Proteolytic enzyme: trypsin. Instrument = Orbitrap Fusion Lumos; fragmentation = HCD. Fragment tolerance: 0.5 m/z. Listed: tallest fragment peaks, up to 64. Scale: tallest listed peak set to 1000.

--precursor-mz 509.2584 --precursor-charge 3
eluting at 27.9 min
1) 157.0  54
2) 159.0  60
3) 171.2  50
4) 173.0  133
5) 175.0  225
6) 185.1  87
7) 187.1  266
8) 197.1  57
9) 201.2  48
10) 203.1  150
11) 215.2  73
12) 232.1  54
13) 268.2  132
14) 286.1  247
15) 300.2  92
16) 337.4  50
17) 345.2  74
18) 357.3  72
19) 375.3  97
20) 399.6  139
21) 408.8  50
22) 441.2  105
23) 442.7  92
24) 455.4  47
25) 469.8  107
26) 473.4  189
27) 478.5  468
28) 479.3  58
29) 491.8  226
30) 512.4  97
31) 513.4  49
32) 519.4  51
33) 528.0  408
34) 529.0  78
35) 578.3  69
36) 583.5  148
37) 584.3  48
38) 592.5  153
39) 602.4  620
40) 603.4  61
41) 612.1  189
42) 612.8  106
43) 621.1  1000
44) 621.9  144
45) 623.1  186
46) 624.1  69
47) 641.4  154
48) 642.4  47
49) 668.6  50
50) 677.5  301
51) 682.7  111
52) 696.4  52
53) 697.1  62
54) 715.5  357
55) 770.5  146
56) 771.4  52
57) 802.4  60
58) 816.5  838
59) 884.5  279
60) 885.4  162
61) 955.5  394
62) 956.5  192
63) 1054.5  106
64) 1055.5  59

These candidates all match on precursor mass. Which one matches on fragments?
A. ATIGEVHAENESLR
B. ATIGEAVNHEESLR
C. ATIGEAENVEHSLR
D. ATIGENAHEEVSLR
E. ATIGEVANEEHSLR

Option E, ATIGEVANEEHSLR. Matched b and y ions per candidate: 11 for A, 14 for B, 13 for C, 10 for D and 16 for E.

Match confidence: high, 99%
Assignments: y1 175.0; y3 375.3; y4 512.4; y5 641.4; y6 770.5; y7 884.5; y7^2 442.7; y8 955.5; y8^2 478.5; y9 1054.5; y9^2 528.0; y10^2 592.5; y11^2 621.1; y12^2 677.5; b2 173.0; b3 286.1; y1-H2O 157.0; y3-H2O 357.3; y10-H2O^2 583.5; b3-H2O 268.2; y6 iso1 771.4; y8 iso1 956.5; y9 iso1 1055.5